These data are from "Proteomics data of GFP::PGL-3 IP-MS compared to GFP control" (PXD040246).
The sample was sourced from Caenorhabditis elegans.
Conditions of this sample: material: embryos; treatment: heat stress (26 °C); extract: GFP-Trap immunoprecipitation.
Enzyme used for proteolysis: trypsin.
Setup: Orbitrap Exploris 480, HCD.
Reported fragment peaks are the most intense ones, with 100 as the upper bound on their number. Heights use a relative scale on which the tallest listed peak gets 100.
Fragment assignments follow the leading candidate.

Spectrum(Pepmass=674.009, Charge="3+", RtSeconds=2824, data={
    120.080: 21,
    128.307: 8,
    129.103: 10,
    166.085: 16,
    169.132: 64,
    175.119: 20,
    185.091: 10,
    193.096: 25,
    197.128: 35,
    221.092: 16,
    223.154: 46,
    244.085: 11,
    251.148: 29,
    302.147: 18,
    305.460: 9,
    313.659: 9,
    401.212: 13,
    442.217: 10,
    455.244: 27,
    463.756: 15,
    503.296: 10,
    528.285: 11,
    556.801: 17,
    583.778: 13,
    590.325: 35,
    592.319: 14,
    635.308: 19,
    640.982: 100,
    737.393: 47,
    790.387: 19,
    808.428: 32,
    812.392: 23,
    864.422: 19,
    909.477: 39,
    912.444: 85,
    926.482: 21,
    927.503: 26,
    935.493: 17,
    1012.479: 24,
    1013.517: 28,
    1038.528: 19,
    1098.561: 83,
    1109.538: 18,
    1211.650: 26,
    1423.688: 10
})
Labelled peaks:
  175.12 y1 +R
  503.30 y4 +EAK
  590.33 y5 +S
  737.39 y6 +F
  808.43 y7 +A
  909.48 y8 +T
  455.24 y8^2
  1038.53 y9 +E
  1423.69 y13
  790.39 y15^2 +GV
  912.44 y17^2 +PF
  640.98 y18^3 +P
  197.13 b2 +VP
  169.13 a2
  302.15 int PFG
  120.08 imm(F)
Best hit: VPPFGVAQDAETAFSEAKR, 99%
Elemental formula: C90H138N24O29
Monoisotopic mass: 2019.0062 Da
Share of listed intensity explained: 50%
Bonds covered: 11 of 18
Protein's organism: Caenorhabditis elegans